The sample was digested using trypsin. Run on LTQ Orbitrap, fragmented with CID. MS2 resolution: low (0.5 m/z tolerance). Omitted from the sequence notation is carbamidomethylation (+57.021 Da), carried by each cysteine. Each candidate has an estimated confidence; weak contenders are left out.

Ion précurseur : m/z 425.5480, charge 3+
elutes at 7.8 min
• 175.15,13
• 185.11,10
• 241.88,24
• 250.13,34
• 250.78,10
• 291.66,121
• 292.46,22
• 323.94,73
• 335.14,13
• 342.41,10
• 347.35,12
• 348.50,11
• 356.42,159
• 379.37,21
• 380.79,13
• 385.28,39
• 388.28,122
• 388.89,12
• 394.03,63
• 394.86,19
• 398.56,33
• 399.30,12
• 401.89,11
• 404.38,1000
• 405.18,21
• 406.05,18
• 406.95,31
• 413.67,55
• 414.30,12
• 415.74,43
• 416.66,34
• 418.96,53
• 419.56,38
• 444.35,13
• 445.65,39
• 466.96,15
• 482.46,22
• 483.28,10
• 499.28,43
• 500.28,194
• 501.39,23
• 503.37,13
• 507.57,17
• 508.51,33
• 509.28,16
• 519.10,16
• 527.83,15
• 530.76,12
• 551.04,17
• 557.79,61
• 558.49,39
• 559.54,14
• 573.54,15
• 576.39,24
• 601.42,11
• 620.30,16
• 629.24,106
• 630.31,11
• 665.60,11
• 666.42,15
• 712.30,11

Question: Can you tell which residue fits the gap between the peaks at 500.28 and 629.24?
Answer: Spacing 128.96 -> glutamate (E), residue mass 129.04.

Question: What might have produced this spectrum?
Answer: RIDDEM(ox)PARR, probability 99%

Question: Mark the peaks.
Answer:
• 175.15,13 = ?
• 185.11,10 = ?
• 241.88,24 = ?
• 250.13,34 = ?
• 250.78,10 = ?
• 291.66,121 = y_7-H2O+++
• 292.46,22 = ?
• 323.94,73 = y_5++
• 335.14,13 = ?
• 342.41,10 = ?
• 347.35,12 = ?
• 348.50,11 = ?
• 356.42,159 = ?
• 379.37,21 = ?
• 380.79,13 = ?
• 385.28,39 = ?
• 388.28,122 = y_6++
• 388.89,12 = ?
• 394.03,63 = ?
• 394.86,19 = ?
• 398.56,33 = ?
• 399.30,12 = ?
• 401.89,11 = ?
• 404.38,1000 = ?
• 405.18,21 = ?
• 406.05,18 = ?
• 406.95,31 = ?
• 413.67,55 = ?
• 414.30,12 = ?
• 415.74,43 = ?
• 416.66,34 = ?
• 418.96,53 = ?
• 419.56,38 = ?
• 444.35,13 = ?
• 445.65,39 = y_7++
• 466.96,15 = ?
• 482.46,22 = ?
• 483.28,10 = ?
• 499.28,43 = y_4
• 500.28,194 = b_4
• 501.39,23 = b_4 M+1
• 503.37,13 = ?
• 507.57,17 = ?
• 508.51,33 = ?
• 509.28,16 = ?
• 519.10,16 = ?
• 527.83,15 = ?
• 530.76,12 = ?
• 551.04,17 = ?
• 557.79,61 = ?
• 558.49,39 = ?
• 559.54,14 = ?
• 573.54,15 = ?
• 576.39,24 = ?
• 601.42,11 = ?
• 620.30,16 = ?
• 629.24,106 = b_5
• 630.31,11 = b_5 M+1
• 665.60,11 = ?
• 666.42,15 = ?
• 712.30,11 = ?

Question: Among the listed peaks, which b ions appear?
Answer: b4 and b5.